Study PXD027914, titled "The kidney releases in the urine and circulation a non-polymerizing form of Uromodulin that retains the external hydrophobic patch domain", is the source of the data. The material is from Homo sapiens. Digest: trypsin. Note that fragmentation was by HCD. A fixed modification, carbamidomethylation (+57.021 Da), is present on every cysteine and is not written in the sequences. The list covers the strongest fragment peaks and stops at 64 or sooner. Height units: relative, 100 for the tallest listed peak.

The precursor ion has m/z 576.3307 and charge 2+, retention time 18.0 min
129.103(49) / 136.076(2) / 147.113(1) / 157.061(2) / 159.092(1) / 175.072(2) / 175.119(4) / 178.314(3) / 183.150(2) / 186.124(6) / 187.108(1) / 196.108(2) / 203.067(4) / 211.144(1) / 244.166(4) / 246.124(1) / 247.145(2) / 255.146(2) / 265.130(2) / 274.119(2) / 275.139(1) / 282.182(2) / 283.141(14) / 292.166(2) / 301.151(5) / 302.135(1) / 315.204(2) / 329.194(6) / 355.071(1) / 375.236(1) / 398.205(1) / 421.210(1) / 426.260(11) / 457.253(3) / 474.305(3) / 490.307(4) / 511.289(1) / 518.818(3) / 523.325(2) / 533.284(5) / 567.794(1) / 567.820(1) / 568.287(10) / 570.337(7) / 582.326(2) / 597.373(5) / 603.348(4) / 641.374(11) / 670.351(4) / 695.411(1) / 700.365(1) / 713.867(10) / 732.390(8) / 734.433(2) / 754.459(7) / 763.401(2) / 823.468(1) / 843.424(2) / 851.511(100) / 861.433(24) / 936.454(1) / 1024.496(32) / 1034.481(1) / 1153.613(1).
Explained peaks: y1 = 175.119, int PL-28 = 183.150, int GK = 186.124, int PL = 211.144, b5-18^2 = 247.145, int PLA = 282.182, b3-18 = 283.141, b3 = 301.151, y3 = 329.194, b4 = 398.205, y8^2 = 426.260, y4 = 457.253, y9^2 = 490.307, b5 = 511.289, y10^2 = 518.818, int PLALQ = 523.325, prec-17^2 = 567.820, y5 = 570.337, b6 = 582.326, y6 = 641.374, b7 = 695.411, y7 = 754.459, b8 = 823.468, y8 = 851.511
What it could be:
1. DGKPLALQPGR (0.99)
Modifications: none
Formula: C50H86N16O15
Monoisotopic mass: 1150.6459 Da
Error: +0.9 ppm
Bond coverage: 9 of 10
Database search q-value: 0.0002
Protein: Roundabout homolog 4 (ROBO4, Q8WZ75)
Protein positions: 174-184
Protein's organism: Homo sapiens